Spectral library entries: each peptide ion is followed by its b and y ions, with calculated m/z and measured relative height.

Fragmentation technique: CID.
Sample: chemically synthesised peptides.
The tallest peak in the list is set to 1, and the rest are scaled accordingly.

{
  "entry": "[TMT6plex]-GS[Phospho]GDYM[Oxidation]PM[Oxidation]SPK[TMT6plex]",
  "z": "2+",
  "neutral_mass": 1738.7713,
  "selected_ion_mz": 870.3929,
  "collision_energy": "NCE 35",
  "mass_to_charge": [287.192, 376.276, 454.190, 473.328, 560.361, 626.238, 789.302, 804.449, 936.337, 951.484, 1114.547, 1180.425, 1267.457, 1286.596],
  "h": [0.010, 0.040, 0.040, 0.120, 0.050, 0.160, 1.000, 0.260, 0.190, 0.040, 0.130, 0.020, 0.010, 0.080],
  "label": ["b1", "y1", "b2", "y2", "y3", "b4", "b5", "y5", "b6", "y6", "y7", "b8", "b9", "y9"]
}

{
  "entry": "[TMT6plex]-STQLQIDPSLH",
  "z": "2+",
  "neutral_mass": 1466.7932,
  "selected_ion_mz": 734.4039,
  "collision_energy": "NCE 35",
  "mass_to_charge": [269.161, 356.193, 418.250, 453.246, 525.783, 546.308, 568.273, 576.306, 659.393, 681.357, 787.451, 809.415, 900.535, 922.499, 1015.562, 1199.647, 1312.731],
  "h": [0.020, 0.020, 0.010, 0.430, 0.020, 0.040, 0.060, 0.020, 0.090, 0.060, 0.110, 0.030, 0.150, 0.040, 1.000, 0.030, 0.160],
  "label": ["y2", "y3", "b2", "y4", "y9(2+)", "b3", "y5", "y10(2+)", "b4", "y6", "b5", "y7", "b6", "y8", "b7", "b9", "b10"]
}

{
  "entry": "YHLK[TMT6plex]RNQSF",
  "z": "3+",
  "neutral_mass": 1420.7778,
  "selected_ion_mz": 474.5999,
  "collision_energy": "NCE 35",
  "mass_to_charge": [166.086, 253.118, 301.130, 381.177, 386.239, 414.214, 464.290, 504.793, 521.311, 561.335, 585.341, 628.857, 629.865, 651.321],
  "h": [0.119, 0.060, 0.433, 0.045, 0.119, 0.522, 0.134, 0.224, 0.075, 1.000, 0.299, 0.373, 0.209, 0.060],
  "label": ["y1", "y2", "b2", "y3", "b4(2+)", "b3", "b5(2+)", "y6(2+)", "b6(2+)", "y7(2+)", "b7(2+)", "b8(2+)", "y8(2+)", "y5"]
}

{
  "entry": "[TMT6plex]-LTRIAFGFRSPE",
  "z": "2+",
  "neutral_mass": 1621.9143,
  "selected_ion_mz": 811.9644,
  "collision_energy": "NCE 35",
  "mass_to_charge": [245.113, 332.145, 343.254, 444.302, 466.300, 488.246, 494.811, 568.345, 590.317, 600.403, 635.315, 640.841, 646.395, 689.911, 692.336, 713.487, 738.438, 784.524, 839.405, 910.442, 931.593, 988.614, 1023.526, 1135.682, 1280.675, 1291.784],
  "h": [0.051, 0.038, 0.114, 0.038, 0.025, 0.038, 0.038, 0.101, 0.038, 0.139, 0.051, 0.228, 1.000, 0.456, 0.114, 0.076, 1.000, 0.165, 0.051, 0.127, 0.089, 0.051, 0.228, 0.114, 0.051, 0.013],
  "label": ["y2", "y3", "b1", "b2", "b6(2+)", "y4", "b7(2+)", "b8(2+)", "y10(2+)", "b3", "y5", "y11(2+)", "b9(2+)", "b10(2+)", "y6", "b4", "b11(2+)", "b5", "y7", "y8", "b6", "b7", "y9", "b8", "y11", "b9"]
}

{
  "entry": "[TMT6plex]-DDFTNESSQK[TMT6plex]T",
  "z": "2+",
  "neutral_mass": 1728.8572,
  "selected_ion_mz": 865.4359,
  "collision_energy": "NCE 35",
  "mass_to_charge": [345.197, 460.224, 477.323, 605.382, 607.292, 692.414, 693.341, 708.340, 779.446, 805.907, 822.383, 908.489, 951.426, 1022.532, 1038.458, 1123.579, 1125.490, 1253.548, 1270.648, 1385.675],
  "h": [0.360, 1.000, 0.150, 0.080, 0.150, 0.180, 0.140, 0.110, 0.470, 0.190, 0.160, 0.120, 0.290, 0.160, 0.080, 0.140, 0.130, 0.090, 0.320, 0.070],
  "label": ["b1", "b2", "y2", "y3", "b3", "y4", "y10(2+)", "b4", "y5", "b10(2+)", "b5", "y6", "b6", "y7", "b7", "y8", "b8", "b9", "y9", "y10"]
}

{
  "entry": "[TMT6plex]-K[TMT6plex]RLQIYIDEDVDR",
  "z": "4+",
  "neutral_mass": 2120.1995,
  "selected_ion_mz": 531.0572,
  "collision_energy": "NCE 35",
  "mass_to_charge": [175.119, 248.515, 290.146, 328.895, 366.590, 374.659, 389.214, 420.945, 428.810, 458.639, 492.840, 496.982, 504.241, 512.267, 512.733, 539.996, 549.382, 578.338, 611.361, 630.913, 633.284, 649.703, 687.455, 744.969, 748.311, 809.490, 861.395, 867.004],
  "h": [0.115, 0.049, 0.033, 0.049, 0.066, 0.016, 0.197, 0.492, 0.016, 0.213, 0.098, 1.000, 0.213, 0.033, 0.197, 0.066, 0.066, 0.836, 0.082, 0.394, 0.164, 0.394, 0.082, 0.180, 0.197, 0.049, 0.049, 0.180],
  "label": ["y1", "b2(3+)", "y2", "b4(3+)", "b5(3+)", "y6(2+)", "y3", "b6(3+)", "b3(2+)", "b7(3+)", "b4(2+)", "b8(3+)", "y4", "y12(3+)", "y8(2+)", "b9(3+)", "b5(2+)", "b10(3+)", "b11(3+)", "b6(2+)", "y5", "b12(3+)", "b7(2+)", "b8(2+)", "y6", "b9(2+)", "y7", "b10(2+)"]
}

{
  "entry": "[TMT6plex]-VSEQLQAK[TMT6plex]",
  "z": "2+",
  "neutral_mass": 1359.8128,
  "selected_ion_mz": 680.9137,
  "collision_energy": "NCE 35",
  "mass_to_charge": [329.239, 344.731, 376.276, 416.271, 447.313, 473.282, 545.313, 575.371, 673.372, 688.456, 786.456, 816.514, 914.514, 945.557, 985.552, 1032.589],
  "h": [0.320, 0.020, 0.550, 0.150, 0.470, 0.030, 0.470, 0.410, 0.400, 0.280, 0.360, 0.400, 0.440, 0.190, 0.290, 1.000],
  "label": ["b1", "y4(2+)", "y1", "b2", "y2", "y6(2+)", "b3", "y3", "b4", "y4", "b5", "y5", "b6", "y6", "b7", "y7"]
}

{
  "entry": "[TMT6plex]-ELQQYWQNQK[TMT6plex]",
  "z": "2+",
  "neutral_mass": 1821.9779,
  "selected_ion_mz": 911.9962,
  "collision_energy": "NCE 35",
  "mass_to_charge": [359.213, 376.276, 472.297, 504.334, 600.355, 618.377, 728.414, 732.893, 746.436, 891.477, 932.515, 1077.557, 1095.578, 1205.615, 1223.637, 1319.658, 1351.696, 1447.717, 1464.780],
  "h": [0.490, 0.370, 0.440, 0.260, 0.690, 0.690, 1.000, 0.050, 0.580, 0.840, 0.920, 0.490, 0.830, 0.520, 0.540, 0.260, 0.440, 0.310, 0.450],
  "label": ["b1", "y1", "b2", "y2", "b3", "y3", "b4", "y9(2+)", "y4", "b5", "y5", "b6", "y6", "b7", "y7", "b8", "y8", "b9", "y9"]
}